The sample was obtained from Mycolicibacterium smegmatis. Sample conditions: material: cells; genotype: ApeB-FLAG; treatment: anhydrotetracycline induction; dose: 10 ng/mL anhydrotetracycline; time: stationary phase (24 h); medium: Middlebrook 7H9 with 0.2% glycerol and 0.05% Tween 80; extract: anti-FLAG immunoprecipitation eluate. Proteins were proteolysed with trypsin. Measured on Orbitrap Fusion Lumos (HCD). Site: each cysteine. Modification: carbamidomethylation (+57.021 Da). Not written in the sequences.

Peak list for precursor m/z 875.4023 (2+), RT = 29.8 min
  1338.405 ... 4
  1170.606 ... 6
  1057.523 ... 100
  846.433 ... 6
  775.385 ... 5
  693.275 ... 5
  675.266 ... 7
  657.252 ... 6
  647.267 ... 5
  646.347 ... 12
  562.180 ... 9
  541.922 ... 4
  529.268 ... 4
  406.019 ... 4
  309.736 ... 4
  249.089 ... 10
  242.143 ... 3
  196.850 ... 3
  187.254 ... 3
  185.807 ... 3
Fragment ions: y6 646.347, y7 775.385, y8 846.433, y10 1057.523, y10²⁺ 529.268, y11 1170.606, b2 249.089, b6 693.275, b5-H2O 562.180, b6-H2O 675.266
Shortlist:
#1 M(+15.99)TEDSLPNAEAGTEIR (90%)
PTMs: oxidation on M1
Elemental formula: C70H116N20O30S
Monoisotopic mass: 1748.7887 Da
Error: +0.8 ppm
Share of listed intensity explained: 81%
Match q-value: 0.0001
From protein: Integral membrane protein (MSMEG_4209, A0QZZ8)
Position in protein: 1-16
Taxon: Mycolicibacterium smegmatis
Neutral mass: 1748.790 Da
Residues the ladder does not order: M1-T2, E3-S5, P7-N8, A11-R16